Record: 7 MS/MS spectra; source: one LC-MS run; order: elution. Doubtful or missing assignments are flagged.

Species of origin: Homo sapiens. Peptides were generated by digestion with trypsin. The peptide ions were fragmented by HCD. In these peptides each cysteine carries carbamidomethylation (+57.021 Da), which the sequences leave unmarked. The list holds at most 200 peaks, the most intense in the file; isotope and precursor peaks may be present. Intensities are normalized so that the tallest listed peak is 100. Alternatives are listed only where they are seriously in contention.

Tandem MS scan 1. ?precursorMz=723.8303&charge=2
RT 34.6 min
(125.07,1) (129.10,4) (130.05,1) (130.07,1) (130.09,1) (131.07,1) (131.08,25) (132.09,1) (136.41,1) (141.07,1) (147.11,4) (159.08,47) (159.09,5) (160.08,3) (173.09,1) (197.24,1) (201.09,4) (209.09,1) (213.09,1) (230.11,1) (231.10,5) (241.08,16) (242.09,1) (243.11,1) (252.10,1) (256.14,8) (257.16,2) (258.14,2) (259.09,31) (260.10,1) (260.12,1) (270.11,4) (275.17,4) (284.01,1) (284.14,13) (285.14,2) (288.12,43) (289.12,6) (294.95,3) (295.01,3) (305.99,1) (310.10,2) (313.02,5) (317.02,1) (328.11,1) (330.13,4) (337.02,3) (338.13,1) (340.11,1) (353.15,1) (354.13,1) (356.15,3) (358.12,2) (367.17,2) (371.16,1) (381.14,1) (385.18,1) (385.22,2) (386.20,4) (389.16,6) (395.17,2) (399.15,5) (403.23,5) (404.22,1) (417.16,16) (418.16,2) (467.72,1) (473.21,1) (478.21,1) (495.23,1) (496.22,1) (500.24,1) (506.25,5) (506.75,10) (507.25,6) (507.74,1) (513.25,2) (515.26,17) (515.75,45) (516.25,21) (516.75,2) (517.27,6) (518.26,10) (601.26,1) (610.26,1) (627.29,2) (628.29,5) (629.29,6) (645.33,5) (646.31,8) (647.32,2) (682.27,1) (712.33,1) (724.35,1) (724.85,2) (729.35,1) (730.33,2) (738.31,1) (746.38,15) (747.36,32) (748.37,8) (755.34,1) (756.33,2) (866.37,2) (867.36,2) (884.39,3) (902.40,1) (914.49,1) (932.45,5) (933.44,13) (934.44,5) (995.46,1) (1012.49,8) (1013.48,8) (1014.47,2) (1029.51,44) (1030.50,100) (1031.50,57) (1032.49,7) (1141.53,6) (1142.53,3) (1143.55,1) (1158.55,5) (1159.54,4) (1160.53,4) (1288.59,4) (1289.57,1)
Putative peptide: SAEEPWTQN[Deamidated]QQK
Conf.: 95%
Fragment ions: 129.10: y1-H2O | 130.09: y1-NH3 | 131.08: a2 | 132.09: a2 isotope | 141.07: b2-H2O | 147.11: y1 | 159.08: b2 | 159.09: imm W | 160.08: b2 isotope | 173.09: internal-AE-CO | 201.09: internal-AE | 230.11: internal-TQ | 231.10: internal-EE-CO | 241.08: internal-EE-H2O | 242.09: internal-EE-H2O isotope | 256.14: internal-PW-CO | 257.16: y2-H2O | 258.14: y2-NH3 | 259.09: internal-EE | 260.10: internal-EE isotope | 260.12: a3 | 270.11: b3-H2O | 275.17: y2 | 284.14: internal-PW | 285.14: internal-PW isotope | 288.12: b3 | 289.12: b3 isotope | 330.13: internal-AEE | 338.13: internal-EEP-H2O | 356.15: internal-EEP | 385.22: y3-H2O | 386.20: y3-NH3 | 389.16: a4 | 399.15: b4-H2O | 403.23: y3 | 417.16: b4 | 418.16: b4 isotope | 500.24: y4-H2O | 506.75: y8-H2O++ | 507.25: y8-H2O++ isotope | 513.25: internal-PWTQ | 515.75: y8++ | 516.25: y8++ isotope | 516.75: y8++ 2nd isotope | 518.26: y4 | 629.29: y5-NH3 | 646.31: y5 | 647.32: y5 isotope | 729.35: y6-H2O | 730.33: y6-NH3 | 747.36: y6 | 748.37: y6 isotope | 756.33: internal-PWTQN[Deamidated]Q | 933.44: y7 | 934.44: y7 isotope | 1012.49: y8-H2O | 1030.50: y8 | 1031.50: y8 isotope | 1141.53: y9-H2O | 1142.53: y9-H2O isotope | 1143.55: y9-H2O 2nd isotope | 1159.54: y9 | 1160.53: y9 isotope | 1288.59: y10

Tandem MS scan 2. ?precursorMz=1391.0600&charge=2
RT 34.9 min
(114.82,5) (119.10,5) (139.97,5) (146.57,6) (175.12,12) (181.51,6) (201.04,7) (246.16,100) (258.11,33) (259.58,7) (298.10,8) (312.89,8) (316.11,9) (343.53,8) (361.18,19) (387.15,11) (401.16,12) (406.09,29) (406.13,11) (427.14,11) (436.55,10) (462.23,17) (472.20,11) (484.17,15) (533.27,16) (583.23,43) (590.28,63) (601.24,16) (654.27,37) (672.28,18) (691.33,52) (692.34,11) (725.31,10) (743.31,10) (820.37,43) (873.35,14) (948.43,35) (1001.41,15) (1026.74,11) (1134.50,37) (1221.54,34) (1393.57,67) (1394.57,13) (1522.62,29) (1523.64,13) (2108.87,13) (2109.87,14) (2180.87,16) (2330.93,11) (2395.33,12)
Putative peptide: EDAEGVAAEEEQ[Deamidated]EGDSGEQETGATDAR
Conf.: 50%
Could also be: EDAEGVAAEEEQEGDSGEQETGATDAR selected as M+1, 50%
A deamidated peptide is hard to tell from a heavier isotope of the unmodified one.
Fragment ions (top candidate): 175.12: y1 | 246.16: y2 | 258.11: internal-EQ | 298.10: b3-H2O | 316.11: b3 | 361.18: y3 | 387.15: internal-EQE | 401.16: internal-AAEE | 427.14: b4-H2O | 462.23: y4 | 484.17: b5-H2O | 533.27: y5 | 583.23: b6-H2O | 590.28: y6 | 601.24: b6 | 654.27: b7-H2O | 672.28: b7 | 691.33: y7 | 692.34: y7 isotope | 725.31: b8-H2O | 743.31: b8 | 820.37: y8 | 948.43: y9 | 1001.41: b10 | 1134.50: y11 | 1221.54: y12 | 1393.57: y14 | 1394.57: y14 isotope | 1522.62: y15 | 2180.87: y21

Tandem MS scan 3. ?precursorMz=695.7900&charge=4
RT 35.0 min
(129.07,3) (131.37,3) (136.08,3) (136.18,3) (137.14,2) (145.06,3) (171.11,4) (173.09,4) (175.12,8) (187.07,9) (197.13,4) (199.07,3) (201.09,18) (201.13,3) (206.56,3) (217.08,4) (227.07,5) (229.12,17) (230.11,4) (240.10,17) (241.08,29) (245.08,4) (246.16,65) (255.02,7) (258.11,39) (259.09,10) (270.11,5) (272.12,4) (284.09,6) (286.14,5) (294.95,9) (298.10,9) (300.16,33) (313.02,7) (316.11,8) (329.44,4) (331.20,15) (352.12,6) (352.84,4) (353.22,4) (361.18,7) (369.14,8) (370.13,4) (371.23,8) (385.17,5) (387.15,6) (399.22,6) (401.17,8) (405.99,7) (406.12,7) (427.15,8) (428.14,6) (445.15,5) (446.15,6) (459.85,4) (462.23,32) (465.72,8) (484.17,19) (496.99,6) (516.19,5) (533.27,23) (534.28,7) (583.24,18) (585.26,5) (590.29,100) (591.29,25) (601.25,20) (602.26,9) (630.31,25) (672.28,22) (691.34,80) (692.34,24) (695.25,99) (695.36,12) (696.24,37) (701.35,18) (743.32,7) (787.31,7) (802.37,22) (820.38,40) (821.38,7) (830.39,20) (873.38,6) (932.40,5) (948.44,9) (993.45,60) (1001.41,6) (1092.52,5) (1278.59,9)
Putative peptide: EDAEGVAAEEEQEGDSGEQETGATDAR
Conf.: 90%
Fragment ions: 129.07: internal-GA | 145.06: internal-SG | 171.11: internal-VA | 173.09: internal-AT | 175.12: y1 | 187.07: internal-DA | 201.09: internal-AE | 217.08: a2 | 227.07: b2-H2O | 230.11: internal-TGA | 240.10: internal-EQ-H2O | 241.08: internal-EE-H2O | 245.08: b2 | 246.16: y2 | 258.11: internal-EQ | 259.09: internal-EE | 286.14: internal-EGV | 298.10: b3-H2O | 316.11: b3 | 361.18: y3 | 369.14: internal-EEQ-H2O | 387.15: internal-EEQ | 401.17: internal-AAEE | 427.15: b4-H2O | 445.15: b4 | 462.23: y4 | 465.72: y9-H2O++ | 484.17: b5-H2O | 533.27: y5 | 583.24: b6-H2O | 590.29: y6 | 591.29: y6 isotope | 601.25: b6 | 602.26: y12-H2O++ | 672.28: b7 | 691.34: y7 | 692.34: y7 isotope | 743.32: b8 | 802.37: y8-H2O | 820.38: y8 | 821.38: y8 isotope | 948.44: y9 | 1001.41: b10

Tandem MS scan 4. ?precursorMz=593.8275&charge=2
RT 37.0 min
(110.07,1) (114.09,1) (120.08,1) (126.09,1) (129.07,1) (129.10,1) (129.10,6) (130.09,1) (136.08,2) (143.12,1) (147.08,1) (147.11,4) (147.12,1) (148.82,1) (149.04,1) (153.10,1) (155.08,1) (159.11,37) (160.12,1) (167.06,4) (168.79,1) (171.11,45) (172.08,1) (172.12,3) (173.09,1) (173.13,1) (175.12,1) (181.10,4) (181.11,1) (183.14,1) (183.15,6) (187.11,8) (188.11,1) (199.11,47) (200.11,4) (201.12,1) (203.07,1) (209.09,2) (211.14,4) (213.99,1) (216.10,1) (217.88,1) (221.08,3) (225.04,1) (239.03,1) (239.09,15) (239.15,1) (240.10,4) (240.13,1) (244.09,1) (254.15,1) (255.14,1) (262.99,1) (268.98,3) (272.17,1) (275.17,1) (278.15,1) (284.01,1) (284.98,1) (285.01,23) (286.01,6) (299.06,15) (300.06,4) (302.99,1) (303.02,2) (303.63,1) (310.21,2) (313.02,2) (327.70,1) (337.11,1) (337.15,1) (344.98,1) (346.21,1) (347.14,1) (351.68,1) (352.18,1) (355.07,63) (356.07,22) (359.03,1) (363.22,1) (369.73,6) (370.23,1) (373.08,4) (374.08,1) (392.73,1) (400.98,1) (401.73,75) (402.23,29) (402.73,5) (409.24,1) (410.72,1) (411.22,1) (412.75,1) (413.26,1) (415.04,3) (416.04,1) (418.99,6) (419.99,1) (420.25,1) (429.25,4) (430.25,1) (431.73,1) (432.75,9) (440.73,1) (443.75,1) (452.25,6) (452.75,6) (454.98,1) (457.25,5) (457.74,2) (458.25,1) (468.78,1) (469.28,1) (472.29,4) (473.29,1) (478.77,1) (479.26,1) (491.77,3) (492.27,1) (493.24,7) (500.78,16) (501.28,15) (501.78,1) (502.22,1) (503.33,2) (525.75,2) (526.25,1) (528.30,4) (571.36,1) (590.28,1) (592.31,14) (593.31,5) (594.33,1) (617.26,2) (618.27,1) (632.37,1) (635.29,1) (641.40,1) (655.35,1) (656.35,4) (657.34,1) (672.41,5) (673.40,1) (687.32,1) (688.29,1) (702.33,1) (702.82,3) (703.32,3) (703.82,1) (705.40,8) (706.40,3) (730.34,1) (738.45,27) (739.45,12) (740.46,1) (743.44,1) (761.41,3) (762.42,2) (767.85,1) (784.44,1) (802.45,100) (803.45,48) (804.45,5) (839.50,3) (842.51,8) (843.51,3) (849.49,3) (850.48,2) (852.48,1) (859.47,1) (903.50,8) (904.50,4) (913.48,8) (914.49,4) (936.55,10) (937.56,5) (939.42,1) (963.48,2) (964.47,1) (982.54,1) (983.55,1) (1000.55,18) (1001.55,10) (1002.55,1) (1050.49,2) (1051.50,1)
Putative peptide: SVPTPLVM[Oxidation]AQK
Conf.: 99%
Fragment ions: 129.10: y1-H2O | 130.09: y1-NH3 | 147.11: y1 | 159.11: a2 | 160.12: a2 isotope | 171.11: internal-PT-CO | 172.12: internal-PT-CO isotope | 181.10: internal-PT-H2O | 183.15: internal-PL-CO | 187.11: b2 | 188.11: b2 isotope | 199.11: internal-PT | 200.11: internal-PT isotope | 211.14: internal-PL | 275.17: y2 | 310.21: internal-PLV | 346.21: y3 | 347.14: internal-M[Oxidation]AQ | 369.73: y7-CH4SO++ | 370.23: y7-CH4SO++ isotope | 401.73: y7++ | 402.23: y7++ isotope | 402.73: y7++ 2nd isotope | 409.24: internal-PTPL | 420.25: y8-CH4SO++ | 429.25: y4-CH4SO | 452.25: y8++ | 452.75: y8++ isotope | 457.25: internal-PLVM[Oxidation] | 458.25: internal-PLVM[Oxidation] isotope | 468.78: y9-CH4SO++ | 491.77: y9-H2O++ | 492.27: y9-H2O++ isotope | 493.24: y4 | 500.78: y9++ | 501.28: y9++ isotope | 501.78: y9++ 2nd isotope | 641.40: y6-CH4SO | 655.35: internal-PTPLVM[Oxidation] | 656.35: internal-PLVM[Oxidation]AQ | 705.40: y6 | 706.40: y6 isotope | 738.45: y7-CH4SO | 739.45: y7-CH4SO isotope | 740.46: y7-CH4SO 2nd isotope | 802.45: y7 | 803.45: y7 isotope | 804.45: y7 2nd isotope | 839.50: y8-CH4SO | 903.50: y8 | 904.50: y8 isotope | 936.55: y9-CH4SO | 937.56: y9-CH4SO isotope | 982.54: y9-H2O | 983.55: y9-H2O isotope | 1000.55: y9 | 1001.55: y9 isotope | 1002.55: y9 2nd isotope

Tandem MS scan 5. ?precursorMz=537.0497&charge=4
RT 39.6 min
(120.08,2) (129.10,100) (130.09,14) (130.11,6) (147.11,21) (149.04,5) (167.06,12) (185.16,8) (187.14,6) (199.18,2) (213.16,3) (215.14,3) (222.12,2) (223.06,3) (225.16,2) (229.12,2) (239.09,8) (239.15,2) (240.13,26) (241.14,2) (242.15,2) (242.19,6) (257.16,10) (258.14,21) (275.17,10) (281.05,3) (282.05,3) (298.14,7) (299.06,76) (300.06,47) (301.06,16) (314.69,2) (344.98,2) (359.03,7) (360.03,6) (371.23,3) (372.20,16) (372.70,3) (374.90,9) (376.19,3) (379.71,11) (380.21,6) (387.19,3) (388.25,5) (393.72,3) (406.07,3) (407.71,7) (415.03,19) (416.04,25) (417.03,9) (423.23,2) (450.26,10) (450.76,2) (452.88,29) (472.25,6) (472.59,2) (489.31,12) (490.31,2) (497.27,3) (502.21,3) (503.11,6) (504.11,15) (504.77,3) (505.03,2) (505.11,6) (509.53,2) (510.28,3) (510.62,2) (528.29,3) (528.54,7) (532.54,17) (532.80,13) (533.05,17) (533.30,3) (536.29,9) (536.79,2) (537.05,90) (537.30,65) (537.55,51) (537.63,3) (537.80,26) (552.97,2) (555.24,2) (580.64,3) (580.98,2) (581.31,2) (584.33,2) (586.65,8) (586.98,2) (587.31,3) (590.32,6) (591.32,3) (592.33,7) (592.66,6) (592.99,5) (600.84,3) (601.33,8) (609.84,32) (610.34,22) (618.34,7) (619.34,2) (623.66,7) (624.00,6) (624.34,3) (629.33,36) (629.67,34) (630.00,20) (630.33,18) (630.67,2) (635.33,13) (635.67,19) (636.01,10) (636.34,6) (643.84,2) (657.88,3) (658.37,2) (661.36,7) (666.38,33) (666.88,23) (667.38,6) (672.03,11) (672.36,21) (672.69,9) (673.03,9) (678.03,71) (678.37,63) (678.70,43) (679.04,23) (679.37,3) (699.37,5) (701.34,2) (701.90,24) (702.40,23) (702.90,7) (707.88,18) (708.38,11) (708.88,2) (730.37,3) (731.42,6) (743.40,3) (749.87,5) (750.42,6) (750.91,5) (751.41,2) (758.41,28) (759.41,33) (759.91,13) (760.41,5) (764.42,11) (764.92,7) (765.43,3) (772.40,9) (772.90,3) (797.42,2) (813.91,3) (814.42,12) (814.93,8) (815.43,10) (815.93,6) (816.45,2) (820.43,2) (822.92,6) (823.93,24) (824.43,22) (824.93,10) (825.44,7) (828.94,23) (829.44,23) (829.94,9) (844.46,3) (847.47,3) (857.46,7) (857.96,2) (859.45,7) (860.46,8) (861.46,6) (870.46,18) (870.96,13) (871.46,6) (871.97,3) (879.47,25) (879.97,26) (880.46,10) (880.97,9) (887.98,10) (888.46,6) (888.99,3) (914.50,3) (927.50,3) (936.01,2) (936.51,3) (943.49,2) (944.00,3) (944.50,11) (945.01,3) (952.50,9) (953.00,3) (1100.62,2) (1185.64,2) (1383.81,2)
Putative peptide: LKEKEDALTRTELETLQK
Conf.: 99%
Fragment ions: 129.10: y1-H2O | 130.09: y1-NH3 | 130.11: y1-H2O isotope | 147.11: y1 | 187.14: internal-LT-CO | 215.14: internal-LT | 225.16: b2-NH3 | 242.15: internal-LQ | 242.19: b2 | 257.16: y2-H2O | 258.14: y2-NH3 | 275.17: y2 | 314.69: b5++ | 371.23: b3 | 372.20: b6++ | 372.70: b6++ isotope | 387.19: internal-EKE | 388.25: y3 | 407.71: b7++ | 472.25: b12+++ | 489.31: y4 | 490.31: y4 isotope | 502.21: internal-EKED | 532.54: prec-H2O++++ | 532.80: prec-NH3++++ | 533.05: prec-NH3++++ isotope | 533.30: prec-NH3++++ 2nd isotope | 537.05: prec++++ | 537.30: prec++++ isotope | 537.55: prec++++ 2nd isotope | 537.80: prec++++ 3rd isotope | 552.97: b14+++ | 584.33: b10-NH3++ | 586.65: b15+++ | 586.98: b15+++ isotope | 587.31: b15+++ 2nd isotope | 592.33: y15+++ | 592.66: y15+++ isotope | 592.99: y15+++ 2nd isotope | 600.84: y10-H2O++ | 601.33: y5-NH3 | 609.84: y10++ | 610.34: y10++ isotope | 618.34: y5 | 635.33: y16+++ | 635.67: y16+++ isotope | 636.01: y16+++ 2nd isotope | 636.34: y16+++ 3rd isotope | 666.38: y11++ | 666.88: y11++ isotope | 667.38: y11++ 2nd isotope | 678.03: y17+++ | 678.37: y17+++ isotope | 678.70: y17+++ 2nd isotope | 679.04: y17+++ 3rd isotope | 699.37: b12-NH3++ | 701.90: y12++ | 702.40: y12++ isotope | 702.90: y12++ 2nd isotope | 707.88: b12++ | 708.38: b12++ isotope | 708.88: b12++ 2nd isotope | 731.42: y6 | 743.40: b6 | 750.91: y13-NH3++ | 751.41: y13-NH3++ isotope | 759.41: y13++ | 759.91: y13++ isotope | 764.42: b13++ | 764.92: b13++ isotope | 765.43: b13++ 2nd isotope | 814.42: b7 | 820.43: b14-NH3++ | 823.93: y14++ | 824.43: y14++ isotope | 824.93: y14++ 2nd isotope | 825.44: y14++ 3rd isotope | 828.94: b14++ | 829.44: b14++ isotope | 829.94: b14++ 2nd isotope | 860.46: y7 | 861.46: y7 isotope | 870.46: b15-H2O++ | 870.96: b15-H2O++ isotope | 871.46: b15-H2O++ 2nd isotope | 871.97: b15-H2O++ 3rd isotope | 879.47: b15++ | 879.97: b15++ isotope | 887.98: y15++ | 927.50: b16-NH3++ | 936.01: b16++ | 936.51: b16++ isotope | 943.49: y8-H2O | 944.00: y16-NH3++ | 944.50: y8-NH3 | 952.50: y16++ | 953.00: y16++ isotope

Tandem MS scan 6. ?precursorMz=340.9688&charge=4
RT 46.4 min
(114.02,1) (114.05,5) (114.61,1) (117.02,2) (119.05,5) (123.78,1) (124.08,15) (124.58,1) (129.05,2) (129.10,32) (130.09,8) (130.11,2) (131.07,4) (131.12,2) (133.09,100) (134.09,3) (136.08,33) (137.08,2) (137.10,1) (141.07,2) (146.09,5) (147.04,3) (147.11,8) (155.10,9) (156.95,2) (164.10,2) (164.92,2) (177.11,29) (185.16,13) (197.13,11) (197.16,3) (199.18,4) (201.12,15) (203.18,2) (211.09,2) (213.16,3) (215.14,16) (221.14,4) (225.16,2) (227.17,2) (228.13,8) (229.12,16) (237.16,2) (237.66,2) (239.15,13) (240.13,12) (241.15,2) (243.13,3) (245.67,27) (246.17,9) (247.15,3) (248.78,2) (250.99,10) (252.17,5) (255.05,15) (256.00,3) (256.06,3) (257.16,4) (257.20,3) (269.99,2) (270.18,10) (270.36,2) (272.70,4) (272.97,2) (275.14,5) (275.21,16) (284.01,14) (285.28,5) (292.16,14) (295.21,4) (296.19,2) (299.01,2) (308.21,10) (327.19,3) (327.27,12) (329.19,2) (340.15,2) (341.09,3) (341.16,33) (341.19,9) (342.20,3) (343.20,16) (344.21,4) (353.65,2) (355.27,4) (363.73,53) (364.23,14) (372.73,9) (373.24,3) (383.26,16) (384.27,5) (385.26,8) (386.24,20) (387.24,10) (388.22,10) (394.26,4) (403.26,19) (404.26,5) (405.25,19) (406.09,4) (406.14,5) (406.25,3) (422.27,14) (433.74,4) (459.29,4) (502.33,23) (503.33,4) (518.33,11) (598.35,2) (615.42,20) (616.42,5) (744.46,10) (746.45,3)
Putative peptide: YKLLVELVQKK
Conf.: 99%
Fragment ions: 129.10: y1-H2O | 130.09: y1-NH3 | 130.11: y1-H2O isotope | 136.08: imm Y | 137.08: imm Y isotope | 147.11: y1 | 257.20: y2-H2O | 275.14: b2-NH3 | 275.21: y2 | 292.16: b2 | 308.21: y5++ | 342.20: internal-LVE | 355.27: internal-KLL | 363.73: y6-H2O++ | 364.23: y6-H2O++ isotope | 372.73: y6++ | 373.24: y6++ isotope | 385.26: y3-H2O | 386.24: y3-NH3 | 387.24: y3-NH3 isotope | 388.22: b3-NH3 | 403.26: y3 | 405.25: b3 | 406.25: b3 isotope | 422.27: y7++ | 502.33: y4 | 503.33: y4 isotope | 518.33: b4 | 615.42: y5 | 616.42: y5 isotope | 744.46: y6

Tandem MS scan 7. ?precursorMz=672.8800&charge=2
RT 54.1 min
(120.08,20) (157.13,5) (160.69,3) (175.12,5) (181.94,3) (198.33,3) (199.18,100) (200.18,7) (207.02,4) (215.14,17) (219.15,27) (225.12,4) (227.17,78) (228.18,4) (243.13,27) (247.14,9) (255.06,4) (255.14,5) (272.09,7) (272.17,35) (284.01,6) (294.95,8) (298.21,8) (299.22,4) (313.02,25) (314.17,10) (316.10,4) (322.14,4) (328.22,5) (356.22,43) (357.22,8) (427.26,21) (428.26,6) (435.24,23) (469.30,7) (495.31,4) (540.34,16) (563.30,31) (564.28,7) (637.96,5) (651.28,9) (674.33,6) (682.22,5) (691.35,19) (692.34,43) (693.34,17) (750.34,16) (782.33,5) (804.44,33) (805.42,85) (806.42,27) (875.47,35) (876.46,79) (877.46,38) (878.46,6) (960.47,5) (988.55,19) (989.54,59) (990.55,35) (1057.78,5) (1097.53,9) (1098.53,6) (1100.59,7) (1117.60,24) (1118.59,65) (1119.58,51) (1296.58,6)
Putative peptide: LLELALQ[Deamidated]QYPR
Conf.: 80%
Could also be: LLELALQQ[Deamidated]YPR, 15%
These differ only in where the modification sits.
Fragment ions (top candidate): 175.12: y1 | 199.18: a2 | 200.18: a2 isotope | 215.14: internal-LE-CO | 225.12: internal-LE-H2O | 227.17: b2 | 228.18: b2 isotope | 243.13: internal-LE | 255.14: y2-NH3 | 272.17: y2 | 298.21: internal-LAL | 314.17: internal-ELA | 328.22: a3 | 356.22: b3 | 357.22: b3 isotope | 427.26: internal-LELA | 428.26: internal-LELA isotope | 435.24: y3 | 469.30: b4 | 540.34: b5 | 563.30: y4 | 692.34: y5 | 693.34: y5 isotope | 805.42: y6 | 806.42: y6 isotope | 876.46: y7 | 877.46: y7 isotope | 878.46: y7 2nd isotope | 989.54: y8 | 990.55: y8 isotope | 1100.59: y9-H2O | 1118.59: y9 | 1119.58: y9 isotope